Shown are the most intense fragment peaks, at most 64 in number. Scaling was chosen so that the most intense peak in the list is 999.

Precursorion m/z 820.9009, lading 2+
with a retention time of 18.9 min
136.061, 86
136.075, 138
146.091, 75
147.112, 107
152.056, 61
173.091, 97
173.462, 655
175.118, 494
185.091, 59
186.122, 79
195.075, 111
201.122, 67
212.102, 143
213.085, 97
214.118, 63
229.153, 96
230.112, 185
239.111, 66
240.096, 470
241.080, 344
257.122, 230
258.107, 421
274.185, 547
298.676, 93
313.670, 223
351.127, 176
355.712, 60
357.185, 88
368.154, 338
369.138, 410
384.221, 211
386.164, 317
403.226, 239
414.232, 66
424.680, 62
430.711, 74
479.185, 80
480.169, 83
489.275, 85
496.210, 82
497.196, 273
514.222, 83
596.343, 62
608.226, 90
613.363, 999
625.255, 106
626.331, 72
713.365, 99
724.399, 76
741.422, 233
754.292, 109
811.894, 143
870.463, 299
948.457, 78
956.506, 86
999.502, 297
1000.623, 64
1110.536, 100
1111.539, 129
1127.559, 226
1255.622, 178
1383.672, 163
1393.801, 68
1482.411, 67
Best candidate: QEQQQEEQPLEVR [firm, 99%]
Mods: none
Monoisotopic mass: 1639.7802 Da
Mass error: +4.3 ppm
Explained intensity: 65%
Cleavages seen: 10 of 12
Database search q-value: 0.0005
Termini: one end was not made by the enzyme
Residues whose order the peaks leave open: Q1-E2, P9-L10
Marked peaks:
ion	m/z
y1	175.118
a2	230.112
b2-H2O	240.096
b2-NH3	241.080
int. QQ	257.122
b2	258.107
y2	274.185
b3-H2O	368.154
b3-NH3	369.138
b3	386.164
y3	403.226
b4-H2O	496.210
b4-NH3	497.196
b4	514.222
y5	613.363
b5-NH3	625.255
y6-NH3	724.399
y6	741.422
b6-NH3	754.292
parent-H2O^2	811.894
y7	870.463
y8	999.502
y9-NH3	1110.536
y9-NH3 M+1	1111.539
y9	1127.559
y10	1255.622
y11	1383.672

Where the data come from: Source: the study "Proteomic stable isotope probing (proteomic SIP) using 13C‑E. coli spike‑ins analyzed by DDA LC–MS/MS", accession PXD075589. The sample was digested using trypsin. For these measurements the instrument was Orbitrap Fusion and fragmentation was done by HCD.